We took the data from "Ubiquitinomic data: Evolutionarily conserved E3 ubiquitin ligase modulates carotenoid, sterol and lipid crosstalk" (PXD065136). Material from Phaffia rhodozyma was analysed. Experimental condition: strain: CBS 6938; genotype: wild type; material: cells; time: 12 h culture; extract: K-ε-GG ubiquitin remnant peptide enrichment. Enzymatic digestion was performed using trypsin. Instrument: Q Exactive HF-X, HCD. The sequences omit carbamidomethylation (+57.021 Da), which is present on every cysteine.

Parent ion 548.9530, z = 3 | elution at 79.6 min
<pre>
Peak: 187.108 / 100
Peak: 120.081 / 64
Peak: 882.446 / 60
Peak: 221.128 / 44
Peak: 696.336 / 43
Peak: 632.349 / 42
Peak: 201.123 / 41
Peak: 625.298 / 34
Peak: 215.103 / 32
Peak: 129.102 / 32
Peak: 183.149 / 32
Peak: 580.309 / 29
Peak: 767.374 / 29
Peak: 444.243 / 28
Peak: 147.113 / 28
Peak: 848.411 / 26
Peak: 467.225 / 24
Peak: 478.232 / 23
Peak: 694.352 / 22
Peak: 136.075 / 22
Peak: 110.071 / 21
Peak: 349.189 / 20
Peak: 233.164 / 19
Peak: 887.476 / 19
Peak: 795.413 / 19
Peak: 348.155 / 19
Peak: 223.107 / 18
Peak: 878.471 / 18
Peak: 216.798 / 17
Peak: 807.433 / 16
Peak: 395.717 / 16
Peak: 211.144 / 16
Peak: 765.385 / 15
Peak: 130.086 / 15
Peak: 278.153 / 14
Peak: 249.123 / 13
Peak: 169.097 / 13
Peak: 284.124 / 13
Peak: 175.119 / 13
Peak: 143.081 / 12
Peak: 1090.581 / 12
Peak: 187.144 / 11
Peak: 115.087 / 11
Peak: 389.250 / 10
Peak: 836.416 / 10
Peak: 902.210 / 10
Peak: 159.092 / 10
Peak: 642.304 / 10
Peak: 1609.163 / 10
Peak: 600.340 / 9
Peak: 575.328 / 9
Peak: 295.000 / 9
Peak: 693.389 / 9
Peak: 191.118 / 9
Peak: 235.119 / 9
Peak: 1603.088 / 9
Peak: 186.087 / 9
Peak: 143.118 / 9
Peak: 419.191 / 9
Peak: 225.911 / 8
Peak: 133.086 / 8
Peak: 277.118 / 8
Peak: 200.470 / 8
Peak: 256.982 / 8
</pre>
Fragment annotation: [(147.113, "y(1) +K"), (278.153, "y(2) +M"), (349.189, "y(3) +A"), (478.232, "y(4) +E"), (625.298, "y(5) +F"), (696.336, "y(6) +A"), (767.374, "y(7) +A"), (201.123, "b(2) +LS"), (467.225, "b(4) +HE"), (580.309, "b(5) +L"), (693.389, "b(6) +I"), (807.433, "b(8) +GG"), (878.471, "b(9) +A"), (129.102, "y(1)-H2O"), (130.086, "y(1)-NH3"), (186.087, "internal GGA"), (348.155, "internal AFE"), (419.191, "internal AAFE"), (110.071, "immonium H"), (120.081, "immonium F")]
ID: LSHELIGGAAAFEAMK
Conf.: 99%
Modified residues: none
Calculated monoisotopic mass: 1643.8341 Da
Mass error: +1.8 ppm
Share of listed intensity explained: 38%
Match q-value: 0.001
Protein: Phosphoglycerate mutase family (A0A0F7ST92)
Taxon: Phaffia rhodozyma
Residues whose order the peaks leave open: L1-S2, H3-E4